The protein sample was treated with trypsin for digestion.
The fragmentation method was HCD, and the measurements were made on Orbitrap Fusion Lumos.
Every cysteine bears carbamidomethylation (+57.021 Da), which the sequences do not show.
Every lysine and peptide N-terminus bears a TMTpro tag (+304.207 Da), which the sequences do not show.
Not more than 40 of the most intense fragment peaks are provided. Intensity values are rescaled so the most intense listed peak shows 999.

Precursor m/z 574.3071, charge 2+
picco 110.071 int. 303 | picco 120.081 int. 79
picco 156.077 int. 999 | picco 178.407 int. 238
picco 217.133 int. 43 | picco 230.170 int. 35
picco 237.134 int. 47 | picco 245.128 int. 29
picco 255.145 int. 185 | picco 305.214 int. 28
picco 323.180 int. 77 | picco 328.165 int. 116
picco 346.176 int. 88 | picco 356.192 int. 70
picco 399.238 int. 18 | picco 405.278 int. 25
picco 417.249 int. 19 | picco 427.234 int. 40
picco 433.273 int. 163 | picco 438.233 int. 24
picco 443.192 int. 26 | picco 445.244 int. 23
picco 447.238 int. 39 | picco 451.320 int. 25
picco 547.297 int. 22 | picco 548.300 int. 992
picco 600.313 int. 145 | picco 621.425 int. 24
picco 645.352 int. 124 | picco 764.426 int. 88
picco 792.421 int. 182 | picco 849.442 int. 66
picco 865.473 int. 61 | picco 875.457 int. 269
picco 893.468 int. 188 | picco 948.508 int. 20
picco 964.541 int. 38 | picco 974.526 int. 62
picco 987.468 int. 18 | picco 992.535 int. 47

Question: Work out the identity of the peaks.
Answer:
156.077,y_1 +H
255.145,y_2 +V
356.192,y_3 +T
600.313,y_5 +PF
433.273,b_1 +Q
548.300,b_2 +D
645.352,b_3 +P
792.421,b_4 +F
893.468,b_5 +T
992.535,b_6 +V
237.134,y_2-H2O
875.457,b_5-H2O
974.526,b_6-H2O
405.278,a_1
764.426,a_4
865.473,a_5
964.541,a_6
217.133,internal-PF-CO
245.128,internal-PF
328.165,internal-PFT-H2O
346.176,internal-PFT
445.244,internal-PFTV
110.071,imm H
120.081,imm F
305.214,whole tag

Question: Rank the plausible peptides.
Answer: QDPFTVH, high, 99%

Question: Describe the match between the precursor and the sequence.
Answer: The calculated value is m/z 574.3070, and the resulting error is +0.2 ppm.

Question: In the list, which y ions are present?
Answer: y1, y2, y3 and y5.

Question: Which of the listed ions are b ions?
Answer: b1, b2, b3, b4, b5 and b6.

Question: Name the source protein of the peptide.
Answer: V-type proton ATPase subunit H (ATP6V1H, Q9UI12), residues 133 to 139.